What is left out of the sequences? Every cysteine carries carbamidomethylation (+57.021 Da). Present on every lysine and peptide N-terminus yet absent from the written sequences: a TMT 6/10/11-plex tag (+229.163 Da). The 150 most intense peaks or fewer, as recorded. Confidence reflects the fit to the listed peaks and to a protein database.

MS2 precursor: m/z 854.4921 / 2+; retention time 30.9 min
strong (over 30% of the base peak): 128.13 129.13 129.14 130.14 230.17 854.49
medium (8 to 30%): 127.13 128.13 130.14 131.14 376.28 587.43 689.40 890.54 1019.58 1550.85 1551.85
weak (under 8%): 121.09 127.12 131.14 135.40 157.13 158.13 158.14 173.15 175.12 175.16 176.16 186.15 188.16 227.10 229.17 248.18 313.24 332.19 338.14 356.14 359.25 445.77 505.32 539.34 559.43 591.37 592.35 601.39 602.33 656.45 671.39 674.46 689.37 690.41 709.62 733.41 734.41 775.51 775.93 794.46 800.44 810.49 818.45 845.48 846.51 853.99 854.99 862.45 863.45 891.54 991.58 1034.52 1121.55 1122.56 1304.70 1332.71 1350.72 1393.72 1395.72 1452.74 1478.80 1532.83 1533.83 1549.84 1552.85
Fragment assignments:
376.28	y1 +K
505.32	y2 +E
592.35	y3 +S
689.40	y4 +P
818.45	y5 +E
1034.52	y7 +TD
1121.55	y8 +S
587.43	b1 +K
674.46	b2 +S
775.51	b3 +T
890.54	b4 +D
445.77	b4++
1019.58	b5 +E
602.33	b7++ +PS
1332.71	b8 +E
359.25	y1-NH3
671.39	y4-H2O
800.44	y5-H2O
656.45	b2-H2O
559.43	a1
991.58	a5
1304.70	a8
845.48	p-H2O++
854.49	p++
227.10	int EP
230.17	intact tag
127.12	reporter ion
127.13	reporter ion
128.13	reporter ion
128.13	reporter ion
129.13	reporter ion
129.14	reporter ion
130.14	reporter ion
130.14	reporter ion
131.14	reporter ion
131.14	reporter ion
690.41	y4 iso1
854.99	p++ iso1
891.54	b4 iso1
1122.56	y8 iso1
Rank 1: KSTDEPSEK, secure
Modified residues: only the fixed ones | Molecular formula: C65[13C]12H129N14[15N]3O25 | Calculated mass: 1706.9659 Da | Error: +2.2 ppm | Matched intensity: 85% | Bond coverage: 8 of 8 | Protein: Fructose-1,6-bisphosphatase 1 (Fbp1, Q9QXD6) | Protein positions: 143-151 | Order not shown by the fragments: none

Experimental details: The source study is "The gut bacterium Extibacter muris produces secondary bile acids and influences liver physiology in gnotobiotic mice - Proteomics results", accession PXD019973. In terms of species, the sample is from Mus musculus. Sample details: material: liver. Proteins were cut into peptides with trypsin. Instrument = Q Exactive HF.